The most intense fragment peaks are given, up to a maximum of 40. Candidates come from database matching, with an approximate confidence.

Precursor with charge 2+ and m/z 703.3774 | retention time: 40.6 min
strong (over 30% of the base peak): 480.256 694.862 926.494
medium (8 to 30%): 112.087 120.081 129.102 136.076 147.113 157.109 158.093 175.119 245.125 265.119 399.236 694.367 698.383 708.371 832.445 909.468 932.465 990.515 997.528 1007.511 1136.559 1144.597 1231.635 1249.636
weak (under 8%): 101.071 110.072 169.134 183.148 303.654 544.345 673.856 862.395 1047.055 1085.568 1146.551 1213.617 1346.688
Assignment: RIEGLEIDAFSR [secure, 99%]
Mods: none
Calculated monoisotopic mass: 1404.7361 Da
Matched intensity: 79%
Bonds covered: 8 of 11
Stretches of unproven order: G4-E6, I7-D8
Annotated peaks: [(112.087, "immonium R-NH3"), (120.081, "immonium F"), (157.109, "y1-H2O+"), (158.093, "y1-NH3+"), (175.119, "y1+"), (245.125, "y2-NH3+"), (399.236, "b3+"), (480.256, "y4+"), (694.367, "p-H2O++"), (694.862, "p-NH3++"), (698.383, "b6+"), (708.371, "y6+"), (909.468, "b8-NH3+"), (926.494, "b8+"), (997.528, "b9+"), (1007.511, "y9+"), (1136.559, "y10+"), (1144.597, "b10+"), (1213.617, "b11-H2O+"), (1231.635, "b11+"), (1249.636, "y11+")]

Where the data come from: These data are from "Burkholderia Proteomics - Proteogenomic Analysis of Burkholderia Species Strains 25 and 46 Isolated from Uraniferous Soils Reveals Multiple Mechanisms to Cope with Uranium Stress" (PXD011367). Biological source: Burkholderia sp. H5.7(2011). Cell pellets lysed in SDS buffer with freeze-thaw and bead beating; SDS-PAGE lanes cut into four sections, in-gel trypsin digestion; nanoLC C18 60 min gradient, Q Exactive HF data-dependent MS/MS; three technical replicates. Conditions of this sample: strain: SRS-46; genome: SAMN08567954; material: cells; treatment: uranyl nitrate; dose: 1000 µM uranium; time: 1 day; medium: 4 M medium with 0.04% yeast extract. The protein sample was treated with trypsin for digestion.